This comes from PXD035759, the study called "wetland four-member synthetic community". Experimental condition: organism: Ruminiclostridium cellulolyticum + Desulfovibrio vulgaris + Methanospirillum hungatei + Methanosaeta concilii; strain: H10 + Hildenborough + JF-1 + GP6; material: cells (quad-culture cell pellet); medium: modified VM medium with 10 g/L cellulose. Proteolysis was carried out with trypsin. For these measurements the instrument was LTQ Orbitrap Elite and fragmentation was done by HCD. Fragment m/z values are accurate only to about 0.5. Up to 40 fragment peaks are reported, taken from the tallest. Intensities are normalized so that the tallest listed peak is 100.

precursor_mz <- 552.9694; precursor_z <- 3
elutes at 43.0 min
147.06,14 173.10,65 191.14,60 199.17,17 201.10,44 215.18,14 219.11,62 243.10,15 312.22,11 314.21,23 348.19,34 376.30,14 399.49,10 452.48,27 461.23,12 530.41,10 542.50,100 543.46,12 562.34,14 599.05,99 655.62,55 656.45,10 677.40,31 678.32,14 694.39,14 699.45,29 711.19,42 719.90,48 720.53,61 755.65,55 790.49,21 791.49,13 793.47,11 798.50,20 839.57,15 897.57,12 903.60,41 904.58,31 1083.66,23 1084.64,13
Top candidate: FAELLGEVVHADTKK, probability 99%
Modifications: none; Elemental formula: C75H121N19O23; Calculated mass: 1655.8883 Da; Intensity explained: 58%; Bonds covered: 11 of 14; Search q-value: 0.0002; Protein match: Rubrerythrin (Ccel_0902, B8I8P1); Organism: Ruminiclostridium cellulolyticum; Observed mass: 1655.886 Da
Fragment matches: 542.50 = y10^2+, 599.05 = y11^2+, 219.11 = b2, 191.14 = a2, 755.65 = y14^2+, 655.62 = y12^2+, 719.90 = y13^2+, 201.10 = b2-H2O, 348.19 = b3, 699.45 = y6, 1083.66 = y10, 798.50 = y7, 376.30 = y3, 147.06 = y1, 562.34 = y5, 1084.64 = y10 13C, 461.23 = b4, 897.57 = y8